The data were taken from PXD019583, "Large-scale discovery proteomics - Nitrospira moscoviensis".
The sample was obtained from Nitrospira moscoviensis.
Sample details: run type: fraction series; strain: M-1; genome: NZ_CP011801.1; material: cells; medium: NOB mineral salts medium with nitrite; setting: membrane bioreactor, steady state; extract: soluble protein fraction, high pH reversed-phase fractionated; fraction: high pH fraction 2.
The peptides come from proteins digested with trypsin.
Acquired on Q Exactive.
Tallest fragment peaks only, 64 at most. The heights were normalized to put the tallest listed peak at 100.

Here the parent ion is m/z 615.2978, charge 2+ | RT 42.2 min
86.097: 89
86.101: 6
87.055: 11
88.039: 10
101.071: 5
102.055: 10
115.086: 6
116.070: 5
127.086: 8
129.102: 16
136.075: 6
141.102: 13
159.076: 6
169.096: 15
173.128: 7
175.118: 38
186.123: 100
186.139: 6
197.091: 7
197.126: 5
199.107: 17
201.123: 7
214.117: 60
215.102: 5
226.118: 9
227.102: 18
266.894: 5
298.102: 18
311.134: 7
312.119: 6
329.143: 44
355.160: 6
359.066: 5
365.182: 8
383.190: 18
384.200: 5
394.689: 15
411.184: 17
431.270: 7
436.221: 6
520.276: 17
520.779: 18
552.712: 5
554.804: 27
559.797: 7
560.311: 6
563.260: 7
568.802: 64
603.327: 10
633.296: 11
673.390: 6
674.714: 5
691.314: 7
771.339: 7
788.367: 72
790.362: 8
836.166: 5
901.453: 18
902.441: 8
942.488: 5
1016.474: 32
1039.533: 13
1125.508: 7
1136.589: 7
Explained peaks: {"175.118": "y1 +R", "563.260": "y4 +EMQ", "691.314": "y5 +Q", "788.367": "y6 +P", "394.689": "y6 2+", "901.453": "y7 +L", "1016.474": "y8 +D", "214.117": "b2 +NV", "329.143": "b3 +D", "771.339": "y6-NH3", "197.091": "b2-NH3", "311.134": "b3-H2O", "312.119": "b3-NH3", "87.055": "a1", "186.123": "a2", "215.102": "internal VD", "226.118": "internal PQ", "355.160": "internal PQE", "86.097": "imm(L/I)", "88.039": "imm(D)", "101.071": "imm(Q)", "102.055": "imm(E)"}
Leading candidate: NVDLPQEMQR, very strong
Precursor mass error: -4.9 ppm
Share of listed intensity explained: 55%
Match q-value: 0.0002
Source protein: Protein QmcA (NITMOv2_0375, A0A0K2G754)
Protein's organism: Nitrospira moscoviensis
Neutral mass: 1228.581 Da